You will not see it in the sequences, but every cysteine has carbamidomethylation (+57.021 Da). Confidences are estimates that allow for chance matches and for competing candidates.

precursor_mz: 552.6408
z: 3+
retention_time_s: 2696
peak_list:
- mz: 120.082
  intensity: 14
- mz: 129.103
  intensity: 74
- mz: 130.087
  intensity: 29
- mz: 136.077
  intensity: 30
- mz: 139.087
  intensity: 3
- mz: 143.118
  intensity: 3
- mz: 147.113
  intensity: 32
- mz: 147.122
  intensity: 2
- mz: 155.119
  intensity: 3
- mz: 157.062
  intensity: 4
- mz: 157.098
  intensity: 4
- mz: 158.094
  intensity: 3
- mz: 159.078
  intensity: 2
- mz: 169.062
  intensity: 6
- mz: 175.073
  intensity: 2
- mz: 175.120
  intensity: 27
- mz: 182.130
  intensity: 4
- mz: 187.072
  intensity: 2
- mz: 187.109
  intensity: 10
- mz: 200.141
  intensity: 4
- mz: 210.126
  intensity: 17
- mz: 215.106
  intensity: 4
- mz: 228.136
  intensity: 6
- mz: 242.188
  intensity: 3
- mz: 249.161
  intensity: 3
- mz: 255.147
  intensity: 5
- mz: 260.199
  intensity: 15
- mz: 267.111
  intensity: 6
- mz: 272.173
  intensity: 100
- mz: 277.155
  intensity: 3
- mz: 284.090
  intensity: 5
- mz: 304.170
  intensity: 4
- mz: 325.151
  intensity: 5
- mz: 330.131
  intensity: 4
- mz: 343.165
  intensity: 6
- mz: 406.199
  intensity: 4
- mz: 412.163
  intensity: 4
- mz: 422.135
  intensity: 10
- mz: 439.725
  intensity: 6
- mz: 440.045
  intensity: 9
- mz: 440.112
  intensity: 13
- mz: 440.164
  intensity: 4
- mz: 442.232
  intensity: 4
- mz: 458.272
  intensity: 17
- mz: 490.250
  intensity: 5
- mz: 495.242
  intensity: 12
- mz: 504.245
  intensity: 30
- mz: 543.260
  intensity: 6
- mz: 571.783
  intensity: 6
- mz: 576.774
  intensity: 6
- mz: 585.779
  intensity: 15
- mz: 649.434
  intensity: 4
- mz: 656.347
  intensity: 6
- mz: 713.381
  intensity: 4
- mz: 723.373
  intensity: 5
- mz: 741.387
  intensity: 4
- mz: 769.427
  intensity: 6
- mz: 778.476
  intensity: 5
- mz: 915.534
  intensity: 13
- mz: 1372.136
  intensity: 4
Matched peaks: 129.103 = a1 | 130.087 = y1-NH3 | 136.077 = Imm-Y | 147.113 = y1 | 157.098 = b1 | 159.078 = int(AD-CO) | 187.072 = int(AD) | 187.109 = int(DV-CO) | 200.141 = a2 | 210.126 = b2-H2O | 215.106 = int(DV) | 228.136 = b2 | 242.188 = y2-H2O | 249.161 = int(YL-CO) | 260.199 = y2 | 267.111 = int(HE) | 277.155 = int(YL) | 325.151 = b3-H2O | 330.131 = int(DVD) | 343.165 = b3 | 406.199 = int(EYL) | 439.725 = b8^2 | 442.232 = b4 | 458.272 = y7^2 | 495.242 = b9-H2O^2 | 504.245 = b9^2 | 543.260 = int(IHEY) | 576.774 = b10-H2O^2 | 585.779 = b10^2 | 649.434 = y5 | 723.373 = b7-H2O | 741.387 = b7 | 778.476 = y6 | 915.534 = y7
Proposed sequence: [Formyl]-KADVDAIHEYLLLK
Estimated probability: 90%
Calculated monoisotopic mass: 1654.8930 Da
Error: +4.6 ppm
Share of listed intensity explained: 61%
Cleavages seen: 10 of 13
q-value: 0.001
Protein: Probable ATP-dependent RNA helicase DDX41 (DDX41, Q9UJV9)
Precursor neutral mass: 1654.901 Da

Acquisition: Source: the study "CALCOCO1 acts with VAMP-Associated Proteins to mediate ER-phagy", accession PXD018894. The sample analysed here came from Homo sapiens. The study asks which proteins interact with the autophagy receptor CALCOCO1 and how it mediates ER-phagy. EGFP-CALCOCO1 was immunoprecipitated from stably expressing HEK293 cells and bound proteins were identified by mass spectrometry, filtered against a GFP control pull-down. Experimental condition: strain: Flp-In T-REx HEK293; material: cell lysate; genotype: stable expression of EGFP-CALCOCO1; treatment: bait: EGFP-CALCOCO1; extract: GFP immunoprecipitate. Peptides were generated by digestion with trypsin. Spectra were recorded on Q Exactive using HCD fragmentation.